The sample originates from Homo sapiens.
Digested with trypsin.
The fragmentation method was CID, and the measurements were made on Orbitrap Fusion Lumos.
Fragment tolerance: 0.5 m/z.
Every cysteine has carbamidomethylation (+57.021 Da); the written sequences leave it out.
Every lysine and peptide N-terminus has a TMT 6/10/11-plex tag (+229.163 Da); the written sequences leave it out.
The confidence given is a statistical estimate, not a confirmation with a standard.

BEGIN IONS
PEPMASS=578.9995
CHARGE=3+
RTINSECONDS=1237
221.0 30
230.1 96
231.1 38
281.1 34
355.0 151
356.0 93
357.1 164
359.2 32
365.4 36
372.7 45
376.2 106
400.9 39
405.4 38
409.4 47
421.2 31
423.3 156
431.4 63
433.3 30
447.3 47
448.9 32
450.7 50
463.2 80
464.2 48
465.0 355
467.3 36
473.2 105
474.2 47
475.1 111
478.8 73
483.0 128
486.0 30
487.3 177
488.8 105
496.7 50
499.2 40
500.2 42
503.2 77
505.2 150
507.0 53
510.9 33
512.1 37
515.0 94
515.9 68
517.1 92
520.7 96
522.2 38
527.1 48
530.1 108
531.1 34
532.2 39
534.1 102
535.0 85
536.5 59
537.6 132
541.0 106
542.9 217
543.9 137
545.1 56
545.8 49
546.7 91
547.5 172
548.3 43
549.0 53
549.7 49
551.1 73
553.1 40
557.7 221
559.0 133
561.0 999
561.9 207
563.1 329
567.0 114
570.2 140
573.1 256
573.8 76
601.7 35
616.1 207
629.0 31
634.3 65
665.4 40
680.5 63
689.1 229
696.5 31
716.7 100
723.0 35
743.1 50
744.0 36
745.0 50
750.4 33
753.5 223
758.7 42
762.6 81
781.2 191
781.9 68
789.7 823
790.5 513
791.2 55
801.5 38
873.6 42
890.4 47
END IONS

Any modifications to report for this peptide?
Modifications to report: none.

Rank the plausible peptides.
1. EKEQQEEK [95%]

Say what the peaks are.
376.2 is y1, 423.3 is b3^2, 487.3 is b4^2 or y2-H2O, 505.2 is y2, 573.1 is precursor-H2O^3, 616.1 is b6^2, 634.3 is y3, 689.1 is y7^2, 762.6 is y4, 890.4 is y5